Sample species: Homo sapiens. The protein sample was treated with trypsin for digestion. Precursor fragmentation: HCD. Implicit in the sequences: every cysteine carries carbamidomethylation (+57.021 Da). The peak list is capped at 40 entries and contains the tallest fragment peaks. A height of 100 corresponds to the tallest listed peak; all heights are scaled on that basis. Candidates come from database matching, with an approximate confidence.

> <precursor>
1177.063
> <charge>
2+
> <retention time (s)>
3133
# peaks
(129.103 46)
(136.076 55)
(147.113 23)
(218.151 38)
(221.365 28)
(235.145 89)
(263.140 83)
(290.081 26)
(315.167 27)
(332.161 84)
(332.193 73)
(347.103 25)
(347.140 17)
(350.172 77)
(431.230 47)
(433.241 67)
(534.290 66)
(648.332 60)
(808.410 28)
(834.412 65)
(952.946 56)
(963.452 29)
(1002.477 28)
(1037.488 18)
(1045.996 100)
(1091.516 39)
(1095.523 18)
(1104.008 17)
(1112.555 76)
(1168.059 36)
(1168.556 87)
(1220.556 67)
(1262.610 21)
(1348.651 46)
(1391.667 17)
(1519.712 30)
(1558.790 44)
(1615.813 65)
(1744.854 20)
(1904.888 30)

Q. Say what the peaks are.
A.
- y1-H2O, 129.103
- Y immonium, 136.076
- y1, 147.113
- y2, 218.151
- a2, 235.145
- b2, 263.140
- internal CE, 290.081
- y3-NH3, 315.167
- b3-H2O, 332.161
- y3, 332.193
- internal CEG, 347.103
- internal SVC, 347.140
- b3, 350.172
- b4-H2O, 431.230
- y4, 433.241
- y5, 534.290
- y6, 648.332
- y14^2+, 808.410
- y7, 834.412
- y16^2+, 952.946
- y8, 963.452
- y17^2+, 1002.477
- y18-NH3^2+, 1037.488
- y18^2+, 1045.996
- y9, 1091.516
- y19^2+, 1095.523
- b19^2+, 1104.008
- p-H2O^2+, 1168.059
- p-NH3^2+, 1168.556
- y10, 1220.556
- b11, 1262.610
- y11, 1348.651
- b13, 1519.712
- y13, 1558.790
- y14, 1615.813
- y15, 1744.854
- y16, 1904.888

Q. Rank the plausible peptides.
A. YVSVCEGPLKEQEWNTTNAK - firm

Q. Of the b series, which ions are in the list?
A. b2, b3, b11, b13 and b19.